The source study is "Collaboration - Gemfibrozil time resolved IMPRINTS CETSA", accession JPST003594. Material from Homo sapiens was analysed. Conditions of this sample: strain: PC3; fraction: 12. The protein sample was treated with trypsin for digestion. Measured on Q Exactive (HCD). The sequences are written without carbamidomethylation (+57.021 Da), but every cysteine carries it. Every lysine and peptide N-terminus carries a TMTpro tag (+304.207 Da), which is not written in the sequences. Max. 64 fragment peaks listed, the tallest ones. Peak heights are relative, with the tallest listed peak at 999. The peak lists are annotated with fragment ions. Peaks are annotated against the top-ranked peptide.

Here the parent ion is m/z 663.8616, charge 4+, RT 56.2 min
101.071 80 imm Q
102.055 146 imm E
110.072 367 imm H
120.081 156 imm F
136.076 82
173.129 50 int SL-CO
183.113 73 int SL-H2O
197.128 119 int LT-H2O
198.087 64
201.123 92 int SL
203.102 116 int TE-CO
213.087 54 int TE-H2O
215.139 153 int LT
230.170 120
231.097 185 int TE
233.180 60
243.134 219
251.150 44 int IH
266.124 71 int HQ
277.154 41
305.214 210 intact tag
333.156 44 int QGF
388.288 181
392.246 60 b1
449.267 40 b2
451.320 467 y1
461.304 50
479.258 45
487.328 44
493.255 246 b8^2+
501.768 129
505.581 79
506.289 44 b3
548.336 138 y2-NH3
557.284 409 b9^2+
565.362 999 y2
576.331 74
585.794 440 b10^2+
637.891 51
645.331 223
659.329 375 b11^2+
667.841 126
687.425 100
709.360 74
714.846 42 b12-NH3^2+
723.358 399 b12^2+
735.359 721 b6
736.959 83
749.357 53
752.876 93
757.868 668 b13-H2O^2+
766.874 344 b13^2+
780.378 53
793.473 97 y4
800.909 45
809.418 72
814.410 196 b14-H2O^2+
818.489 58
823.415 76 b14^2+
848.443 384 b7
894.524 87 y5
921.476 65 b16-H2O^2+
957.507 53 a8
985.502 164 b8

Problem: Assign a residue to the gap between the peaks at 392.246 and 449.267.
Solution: The observed gap, 57.021, agrees with the residue mass of glycine (G), 57.021.

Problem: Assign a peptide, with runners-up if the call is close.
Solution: SGGGGDIHQGFQSLLTEVNK - firm

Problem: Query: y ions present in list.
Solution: y1, y2, y4 and y5.

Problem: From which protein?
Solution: Serpin B6 (SERPINB6, P35237), residues 62 to 81.

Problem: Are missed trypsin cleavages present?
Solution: No missed sites.

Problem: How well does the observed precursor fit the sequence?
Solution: Theoretical m/z = 663.8614, thus error = +0.3 ppm.